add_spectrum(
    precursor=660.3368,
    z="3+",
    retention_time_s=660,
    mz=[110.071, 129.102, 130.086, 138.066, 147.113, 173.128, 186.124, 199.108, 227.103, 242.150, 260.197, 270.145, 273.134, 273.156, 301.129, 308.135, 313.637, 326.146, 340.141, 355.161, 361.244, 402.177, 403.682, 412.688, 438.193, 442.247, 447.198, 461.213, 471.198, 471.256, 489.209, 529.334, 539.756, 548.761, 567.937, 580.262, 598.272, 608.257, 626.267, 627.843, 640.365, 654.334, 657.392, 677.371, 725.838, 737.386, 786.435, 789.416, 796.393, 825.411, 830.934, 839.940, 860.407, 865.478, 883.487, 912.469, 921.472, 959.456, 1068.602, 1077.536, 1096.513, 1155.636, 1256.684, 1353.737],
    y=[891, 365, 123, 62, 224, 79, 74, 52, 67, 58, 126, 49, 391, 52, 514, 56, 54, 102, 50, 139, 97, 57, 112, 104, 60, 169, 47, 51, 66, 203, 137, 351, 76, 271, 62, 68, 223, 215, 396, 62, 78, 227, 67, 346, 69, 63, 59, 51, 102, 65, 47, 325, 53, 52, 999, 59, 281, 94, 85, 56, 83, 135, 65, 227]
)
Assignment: HYTSHPTSGKPEQPATLK, secure
PTMs: none
Elemental formula: C87H135N25O28
Monoisotopic mass: 1977.9908 Da
Error: -1.1 ppm
From protein: E3 ubiquitin-protein ligase SH3RF2 (SH3RF2, Q8TEC5)
Position in protein: 655-672
Precursor neutral mass: 1977.989 Da
Order not shown by the fragments: G9-K10, P14-A15
Identified fragments: immonium H 110.071, y_1-H2O 129.102, y_1-NH3 130.086, y_1 147.113, internal-GK 186.124, internal-PT 199.108, internal-PE 227.103, y_2 260.197, internal-PAT 270.145, a_2 273.134, internal-SGK 273.156, b_2 301.129, internal-TSH-H2O 308.135, b_5++ 313.637, internal-TSH 326.146, internal-PEQ 355.161, y_3 361.244, b_3 402.177, b_7-H2O++ 403.682, b_7++ 412.688, y_8++ 442.247, b_8-H2O++ 447.198, a_4 461.213, b_4-H2O 471.198, internal-PTSGK 471.256, b_4 489.209, y_5 529.334, b_10-H2O++ 539.756, b_10++ 548.761, a_5 598.272, b_5-H2O 608.257, b_5 626.267, y_6-NH3 640.365, precursor-H2O+++ 654.334, y_6 657.392, y_13++ 677.371, b_13++ 725.838, y_14-NH3++ 737.386, y_7 786.435, y_15++ 789.416, y_16-H2O++ 830.934, y_16++ 839.940, b_16++ 860.407, y_8-H2O 865.478, y_8 883.487, y_17-H2O++ 912.469, y_17++ 921.472, y_10 1068.602, b_10 1096.513, y_11 1155.636, y_12 1256.684, y_13 1353.737

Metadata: Origin (species): Homo sapiens. Sample details: material: right atrium biopsy; clinical group: mitral valve regurgitation; fraction: 2. Digestion was done with trypsin. MS/MS on Q Exactive, fragmentation by HCD.